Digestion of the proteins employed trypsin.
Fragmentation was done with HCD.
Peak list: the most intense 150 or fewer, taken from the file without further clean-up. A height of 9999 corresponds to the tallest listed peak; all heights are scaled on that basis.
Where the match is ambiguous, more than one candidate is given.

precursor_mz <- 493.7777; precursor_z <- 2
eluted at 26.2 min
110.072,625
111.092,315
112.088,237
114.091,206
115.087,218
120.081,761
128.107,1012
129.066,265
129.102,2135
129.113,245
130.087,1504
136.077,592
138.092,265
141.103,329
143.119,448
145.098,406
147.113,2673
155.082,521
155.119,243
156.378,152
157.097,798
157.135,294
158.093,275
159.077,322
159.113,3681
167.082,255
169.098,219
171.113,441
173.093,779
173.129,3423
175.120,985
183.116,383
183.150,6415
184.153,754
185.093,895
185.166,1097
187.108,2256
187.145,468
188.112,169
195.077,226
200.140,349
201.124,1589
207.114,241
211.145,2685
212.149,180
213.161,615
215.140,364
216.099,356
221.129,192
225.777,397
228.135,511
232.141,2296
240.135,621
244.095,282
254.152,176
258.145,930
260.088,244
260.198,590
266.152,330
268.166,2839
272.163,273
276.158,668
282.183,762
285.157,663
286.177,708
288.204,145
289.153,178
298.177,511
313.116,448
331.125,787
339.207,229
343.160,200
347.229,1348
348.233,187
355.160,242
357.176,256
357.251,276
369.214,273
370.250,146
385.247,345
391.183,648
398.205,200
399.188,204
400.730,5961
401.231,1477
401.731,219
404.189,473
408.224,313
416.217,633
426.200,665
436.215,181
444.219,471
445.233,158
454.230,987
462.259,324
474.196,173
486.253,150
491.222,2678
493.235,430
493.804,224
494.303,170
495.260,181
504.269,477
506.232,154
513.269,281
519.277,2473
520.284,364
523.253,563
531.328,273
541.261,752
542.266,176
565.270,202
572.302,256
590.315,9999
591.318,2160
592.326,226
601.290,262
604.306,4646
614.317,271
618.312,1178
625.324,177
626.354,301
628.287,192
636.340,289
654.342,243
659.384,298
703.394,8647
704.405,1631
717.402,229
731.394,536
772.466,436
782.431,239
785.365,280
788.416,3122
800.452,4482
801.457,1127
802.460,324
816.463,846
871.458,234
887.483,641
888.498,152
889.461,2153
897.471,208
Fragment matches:
| m/z | ion |
|---|---|
| 147.11 | y1 |
| 260.20 | y2 |
| 347.23 | y3 |
| 462.26 | y4 |
| 519.28 | y5 |
| 590.32 | y6 |
| 703.39 | y7 |
| 800.45 | y8 |
| 400.73 | y8++ |
| 887.48 | y9 |
| 187.11 | b2 |
| 129.10 | y1-H2O |
| 130.09 | y1-NH3 |
| 445.23 | y4-NH3 |
| 572.30 | y6-H2O |
| 169.10 | b2-H2O |
| 266.15 | b3-H2O |
| 159.11 | a2 |
| 244.10 | AGD internal |
| 260.09 | GDS internal |
| 282.18 | PLA internal |
| 298.18 | SPL internal |
| 331.13 | AGDS internal |
| 357.18 | LAGD internal |
| 369.21 | SPLA internal |
| 454.23 | PLAGD internal |
| 541.26 | PLAGDS internal |
| 188.11 | b2 isotope |
| 348.23 | y3 isotope |
| 401.23 | y8++ isotope |
| 401.73 | y8++ 2nd isotope |
| 520.28 | y5 isotope |
| 542.27 | PLAGDS internal isotope |
| 591.32 | y6 isotope |
| 592.33 | y6 2nd isotope |
| 801.46 | y8 isotope |
| 802.46 | y8 2nd isotope |
First choice: VSPLAGDSIK (very strong, 99%)
Chemical formula: C43H75N11O15 | Calculated monoisotopic mass: 985.5444 Da | Matched intensity: 45% | Bonds covered: 9 of 9 | Observed mass: 985.541 Da | Residues whose order the peaks leave open: none